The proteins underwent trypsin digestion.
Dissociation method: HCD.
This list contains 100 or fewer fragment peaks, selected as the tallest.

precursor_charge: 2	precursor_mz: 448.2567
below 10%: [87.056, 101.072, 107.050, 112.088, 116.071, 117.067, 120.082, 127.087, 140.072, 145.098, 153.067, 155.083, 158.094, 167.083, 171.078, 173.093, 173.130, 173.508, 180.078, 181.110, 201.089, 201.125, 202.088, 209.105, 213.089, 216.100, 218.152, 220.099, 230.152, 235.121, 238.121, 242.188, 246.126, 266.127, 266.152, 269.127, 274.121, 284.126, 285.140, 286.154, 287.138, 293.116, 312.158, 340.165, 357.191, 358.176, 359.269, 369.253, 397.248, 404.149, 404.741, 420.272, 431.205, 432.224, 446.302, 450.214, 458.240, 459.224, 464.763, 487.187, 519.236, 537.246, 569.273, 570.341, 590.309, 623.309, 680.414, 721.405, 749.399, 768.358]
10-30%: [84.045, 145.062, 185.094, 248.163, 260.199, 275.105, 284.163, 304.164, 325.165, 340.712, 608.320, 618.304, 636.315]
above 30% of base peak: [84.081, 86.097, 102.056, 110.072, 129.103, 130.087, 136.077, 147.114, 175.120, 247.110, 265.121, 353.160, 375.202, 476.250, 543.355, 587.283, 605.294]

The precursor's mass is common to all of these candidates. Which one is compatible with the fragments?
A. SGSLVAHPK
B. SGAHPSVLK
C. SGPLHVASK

Option B.

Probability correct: 0.99
Identified fragments:
y1	147.114
y2	260.199
y3	359.269
y4	446.302
y5	543.355
y6	680.414
y6²⁺	340.712
y8²⁺	404.741
b2	145.062
b3	216.100
b4	353.160
b5	450.214
b6	537.246
b6²⁺	269.127
b7	636.315
b8	749.399
b8²⁺	375.202
y1-H2O	129.103
y1-NH3	130.087
y2-H2O	242.188
b6-H2O	519.236
b7-H2O	618.304
a2	117.067
a4	325.165
a7	608.320
a8	721.405
internal-GAH	266.127
internal-PSV-H2O	266.152
internal-PSV	284.163
internal-PSVL	397.248
imm. K-NH3	84.081
imm. L/I	86.097
imm. H	110.072